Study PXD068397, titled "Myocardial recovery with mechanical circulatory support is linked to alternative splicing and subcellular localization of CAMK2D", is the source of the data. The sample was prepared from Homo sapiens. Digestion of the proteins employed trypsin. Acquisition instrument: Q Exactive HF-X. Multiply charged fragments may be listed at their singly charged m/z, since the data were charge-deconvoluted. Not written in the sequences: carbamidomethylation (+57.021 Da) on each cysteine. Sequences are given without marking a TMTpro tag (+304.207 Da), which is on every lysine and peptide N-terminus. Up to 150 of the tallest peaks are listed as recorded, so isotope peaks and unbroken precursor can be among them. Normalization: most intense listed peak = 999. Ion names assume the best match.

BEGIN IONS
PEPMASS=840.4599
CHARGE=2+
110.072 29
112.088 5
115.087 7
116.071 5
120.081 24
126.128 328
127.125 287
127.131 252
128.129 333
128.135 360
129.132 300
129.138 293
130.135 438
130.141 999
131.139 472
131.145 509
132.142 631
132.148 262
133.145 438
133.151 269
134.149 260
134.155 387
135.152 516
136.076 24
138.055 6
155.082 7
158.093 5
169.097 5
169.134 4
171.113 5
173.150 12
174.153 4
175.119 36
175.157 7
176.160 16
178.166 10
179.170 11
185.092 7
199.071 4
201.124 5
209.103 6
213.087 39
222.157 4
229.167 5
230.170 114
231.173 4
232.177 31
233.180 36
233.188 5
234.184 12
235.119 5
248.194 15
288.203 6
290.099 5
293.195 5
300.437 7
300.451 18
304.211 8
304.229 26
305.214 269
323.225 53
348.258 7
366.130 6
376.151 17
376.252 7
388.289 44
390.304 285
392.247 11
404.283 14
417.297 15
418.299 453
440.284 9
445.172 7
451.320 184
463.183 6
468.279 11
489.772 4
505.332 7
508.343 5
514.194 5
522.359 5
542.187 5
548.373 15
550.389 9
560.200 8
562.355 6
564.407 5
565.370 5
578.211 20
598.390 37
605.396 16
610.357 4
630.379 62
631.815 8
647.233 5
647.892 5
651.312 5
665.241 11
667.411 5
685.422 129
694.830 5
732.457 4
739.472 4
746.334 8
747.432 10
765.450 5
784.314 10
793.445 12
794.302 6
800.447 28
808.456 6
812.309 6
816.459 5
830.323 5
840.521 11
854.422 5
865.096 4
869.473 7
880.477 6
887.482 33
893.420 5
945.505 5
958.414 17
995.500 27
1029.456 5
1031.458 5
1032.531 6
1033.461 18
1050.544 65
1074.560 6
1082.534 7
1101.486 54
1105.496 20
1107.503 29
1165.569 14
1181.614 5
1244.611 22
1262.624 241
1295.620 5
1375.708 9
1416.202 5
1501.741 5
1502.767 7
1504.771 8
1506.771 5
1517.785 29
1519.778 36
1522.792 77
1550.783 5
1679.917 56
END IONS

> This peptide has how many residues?
The peptide is 9 residues long.

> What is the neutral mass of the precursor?
1678.905 Da; that is (m/z − 1.00728) times 2.

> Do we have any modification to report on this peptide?
Nope.

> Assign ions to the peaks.
  451.320 y1
  598.390 y2
  685.422 y3
  800.447 y4
  887.482 y5
  1050.544 y6
  1165.569 y7
  1262.624 y8
  631.815 y8^2
  418.299 b1
  630.379 b3
  793.445 b4
  880.477 b5
  995.500 b6
  1082.534 b7
  667.411 y3-H2O
  869.473 y5-H2O
  1032.531 y6-H2O
  1244.611 y8-H2O
  390.304 a1
  765.450 a4
  1679.917 prec
  185.092 PD-CO internal
  213.087 PD internal
  290.099 SDS internal
  366.130 DYS internal
  376.151 PDY internal
  463.183 PDYS internal
  578.211 PDYSD internal
  665.241 PDYSDS internal
  120.081 imm F
  136.076 imm Y
  305.214 intact tag
  126.128 reporter ion
  127.125 reporter ion
  127.131 reporter ion
  128.129 reporter ion
  128.135 reporter ion
  129.132 reporter ion
  129.138 reporter ion
  130.135 reporter ion
  130.141 reporter ion
  131.139 reporter ion
  131.145 reporter ion
  132.142 reporter ion
  132.148 reporter ion
  133.145 reporter ion
  133.151 reporter ion
  134.149 reporter ion
  134.155 reporter ion
  135.152 reporter ion

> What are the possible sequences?
  IPDYSDSFK - 99%

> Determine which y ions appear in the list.
y1, y2, y3, y4, y5, y6, y7 and y8.

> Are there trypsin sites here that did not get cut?
No missed sites.